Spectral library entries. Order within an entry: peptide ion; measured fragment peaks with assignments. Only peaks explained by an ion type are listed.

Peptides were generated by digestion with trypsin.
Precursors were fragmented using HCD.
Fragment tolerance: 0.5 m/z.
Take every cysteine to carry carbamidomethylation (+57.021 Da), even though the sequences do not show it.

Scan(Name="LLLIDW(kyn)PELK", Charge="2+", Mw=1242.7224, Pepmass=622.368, mz=[129.09, 147.03, 199.18, 227.13, 340.23, 453.37, 486.27, 676.32, 791.42, 904.44, 905.43, 1017.48, 1018.53], relInt=[97, 218, 1000, 943, 254, 105, 251, 239, 424, 518, 345, 262, 155], annotation=["y1-H2O", "y1", "a2", "b2", "b3", "b4", "y4", "y5", "y6", "y7", "y7 13C", "y8", "y8 13C"])
Est. probability: 90%

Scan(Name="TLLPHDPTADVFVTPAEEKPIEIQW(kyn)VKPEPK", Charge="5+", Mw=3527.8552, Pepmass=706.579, mz=[120.14, 129.14, 147.17, 187.19, 215.16, 244.19, 328.18, 470.23, 531.46, 598.33, 675.08, 677.40, 697.46, 708.84, 734.36, 790.75, 863.26, 887.46, 927.69, 946.49, 1011.70], relInt=[292, 81, 50, 494, 261, 220, 48, 104, 158, 71, 1000, 70, 69, 618, 197, 107, 80, 79, 79, 48, 89], annotation=["imm. F", "y1-H2O", "y1", "a2", "b2", "y2", "b3", "y4", "b10++", "y5", "y17+++", "b6", "y6", "y18+++", "y12++", "y20+++", "y14++", "y7", "y15++", "b9", "y17++"])
Est. probability: 90%